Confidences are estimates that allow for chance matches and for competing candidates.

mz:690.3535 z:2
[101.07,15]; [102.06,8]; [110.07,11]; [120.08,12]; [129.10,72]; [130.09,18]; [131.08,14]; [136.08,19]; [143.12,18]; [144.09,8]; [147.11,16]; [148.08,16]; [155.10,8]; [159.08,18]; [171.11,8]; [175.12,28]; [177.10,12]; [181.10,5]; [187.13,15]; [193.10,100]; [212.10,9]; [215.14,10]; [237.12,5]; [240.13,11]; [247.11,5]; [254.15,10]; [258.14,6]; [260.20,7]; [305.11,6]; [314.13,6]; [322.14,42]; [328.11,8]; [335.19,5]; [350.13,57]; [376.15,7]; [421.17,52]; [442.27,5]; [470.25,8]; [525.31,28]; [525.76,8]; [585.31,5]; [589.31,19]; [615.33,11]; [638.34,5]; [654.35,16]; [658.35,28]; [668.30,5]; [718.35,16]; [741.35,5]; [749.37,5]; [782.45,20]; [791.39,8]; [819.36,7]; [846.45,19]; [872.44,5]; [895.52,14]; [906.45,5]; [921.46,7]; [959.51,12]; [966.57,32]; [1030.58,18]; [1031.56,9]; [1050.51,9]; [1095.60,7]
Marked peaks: immonium E = 102.06; immonium Y = 136.08; y1 = 175.12; a1 = 193.10; a2 = 322.14; b2 = 350.13; b3 = 421.17; int. EALK = 442.27; y5-CH4SO = 525.31; y5 = 589.31; y6-CH4SO = 654.35; p-CH4SO^2 = 658.35; y6 = 718.35; y7-CH4SO = 782.45; b6 = 791.39; y7 = 846.45; y9-CH4SO = 966.57; y9 = 1030.58
Top candidate: [Carbamidomethyl]-YEALKEPM[Oxidation]VAR
Conf.: 60%
Alternatives: YE[Carbamidomethyl]ALKEPM[Oxidation]VAR 10%; none of these 30%

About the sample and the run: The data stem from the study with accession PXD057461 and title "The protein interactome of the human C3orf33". The sample originates from Homo sapiens. Recorded for this sample: strain: U2OS; material: cells; genotype: stable expression of 3xFlag-tagged C3orf33; treatment: anti-Flag affinity purification; medium: DMEM high glucose with 10% FBS; extract: anti-Flag bead eluate (3xFlag peptide competition). Digest: trypsin. The experiment used Q Exactive as its mass spectrometer.